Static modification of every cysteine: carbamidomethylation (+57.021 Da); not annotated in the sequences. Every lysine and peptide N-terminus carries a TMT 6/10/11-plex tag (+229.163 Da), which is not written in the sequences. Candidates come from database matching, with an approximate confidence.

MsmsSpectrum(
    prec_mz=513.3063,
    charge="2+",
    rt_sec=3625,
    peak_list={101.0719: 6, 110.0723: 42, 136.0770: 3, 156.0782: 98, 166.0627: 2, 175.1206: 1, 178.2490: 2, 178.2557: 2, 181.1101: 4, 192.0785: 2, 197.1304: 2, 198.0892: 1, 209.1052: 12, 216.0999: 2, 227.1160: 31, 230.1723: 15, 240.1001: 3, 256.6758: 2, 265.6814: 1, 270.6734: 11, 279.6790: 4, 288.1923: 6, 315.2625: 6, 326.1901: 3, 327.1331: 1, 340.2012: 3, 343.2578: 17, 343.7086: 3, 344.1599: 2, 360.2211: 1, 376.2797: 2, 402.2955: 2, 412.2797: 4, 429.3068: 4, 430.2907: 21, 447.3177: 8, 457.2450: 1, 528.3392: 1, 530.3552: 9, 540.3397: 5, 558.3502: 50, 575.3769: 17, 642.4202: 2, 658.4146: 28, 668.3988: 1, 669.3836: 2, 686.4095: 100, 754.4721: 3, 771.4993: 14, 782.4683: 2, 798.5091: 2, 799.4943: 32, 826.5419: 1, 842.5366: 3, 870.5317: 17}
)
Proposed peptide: LSQQIAH (confidence 99%)
PTMs: only the fixed ones | Monoisotopic mass: 1024.5868 Da | Precursor error: +10.9 ppm | Share of listed intensity explained: 85% | Cleavages seen: 6 of 6 | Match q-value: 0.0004 | Source protein: Serine/threonine protein kinase (Dhaf_2036, B8FRF8) | Protein positions: 670-676 | Species: Desulfitobacterium hafniense | Stretches of unproven order: none
Fragment matches: 156.0782: y1 | 227.1160: y2 | 340.2012: y3 | 343.2578: b1 | 430.2907: b2 | 558.3502: b3 | 686.4095: b4 | 799.4943: b5 | 870.5317: b6 | 209.1052: y2-H2O | 412.2797: b2-H2O | 540.3397: b3-H2O | 668.3988: b4-H2O | 669.3836: b4-NH3 | 782.4683: b5-NH3 | 315.2625: a1 | 402.2955: a2 | 530.3552: a3 | 658.4146: a4 | 771.4993: a5 | 842.5366: a6 | 198.0892: internal SQ-H2O | 216.0999: internal SQ | 344.1599: internal SQQ | 457.2450: internal SQQI | 101.0719: imm Q | 110.0723: imm H | 230.1723: whole tag

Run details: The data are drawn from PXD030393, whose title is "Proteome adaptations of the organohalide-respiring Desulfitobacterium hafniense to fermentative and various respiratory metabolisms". Species sampled: Desulfitobacterium hafniense DCB-2. Sample details: strain: DCB-2; material: cells; extract: OFF-Gel peptide fraction; fraction: 10. The digestion used trypsin. Precursors were fragmented using HCD; instrument: Orbitrap Fusion Lumos.